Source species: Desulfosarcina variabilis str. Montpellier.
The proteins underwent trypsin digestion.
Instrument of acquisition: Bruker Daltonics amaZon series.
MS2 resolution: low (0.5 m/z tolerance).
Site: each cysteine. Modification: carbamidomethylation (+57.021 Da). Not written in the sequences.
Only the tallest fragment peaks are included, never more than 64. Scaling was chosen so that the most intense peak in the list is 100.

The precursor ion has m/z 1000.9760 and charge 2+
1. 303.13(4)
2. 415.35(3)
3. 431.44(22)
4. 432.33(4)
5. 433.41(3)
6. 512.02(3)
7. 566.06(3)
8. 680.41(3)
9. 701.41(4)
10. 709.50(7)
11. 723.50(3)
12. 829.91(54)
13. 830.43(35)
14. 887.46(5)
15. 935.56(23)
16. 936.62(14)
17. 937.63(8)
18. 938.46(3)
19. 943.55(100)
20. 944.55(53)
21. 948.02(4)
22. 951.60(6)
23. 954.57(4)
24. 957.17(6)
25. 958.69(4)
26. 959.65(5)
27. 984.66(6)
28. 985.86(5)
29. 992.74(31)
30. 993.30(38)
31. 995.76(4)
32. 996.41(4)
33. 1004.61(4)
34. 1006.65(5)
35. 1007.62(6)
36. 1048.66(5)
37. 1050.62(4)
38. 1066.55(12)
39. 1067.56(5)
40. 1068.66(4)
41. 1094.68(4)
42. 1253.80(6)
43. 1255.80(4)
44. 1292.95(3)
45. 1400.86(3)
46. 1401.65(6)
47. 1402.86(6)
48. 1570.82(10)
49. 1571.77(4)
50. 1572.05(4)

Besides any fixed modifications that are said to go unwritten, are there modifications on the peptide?
No modifications to list.

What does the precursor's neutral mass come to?
1999.937 Da, found by subtracting 1.00728 from the m/z and multiplying the difference by 2.

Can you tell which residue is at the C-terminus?
Arginine, i.e. R.

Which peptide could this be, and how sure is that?
1. DIDASVFCSAPEYDKQR - secure, 99%

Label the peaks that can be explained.
415.35,b4
431.44,y3
432.33,y3 isotope
709.50,y5
935.56,y7
936.62,y7 isotope
943.55,y16²⁺
1006.65,y8
1048.66,b10-H2O
1066.55,b10
1067.56,b10 isotope
1253.80,y10
1400.86,y11
1570.82,b14
1571.77,b14 isotope

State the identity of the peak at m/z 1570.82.
It is b14 at m/z 1570.82: the first 14 residues (DIDASVFCSAPEYD), charge 1+.

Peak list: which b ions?
b4, b10 and b14.

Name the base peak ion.
m/z: 943.55 | Ion: y16²⁺ | Description: the last 16 residues (IDASVFCSAPEYDKQR), charge 2+

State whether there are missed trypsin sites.
Missed after K15; count 1.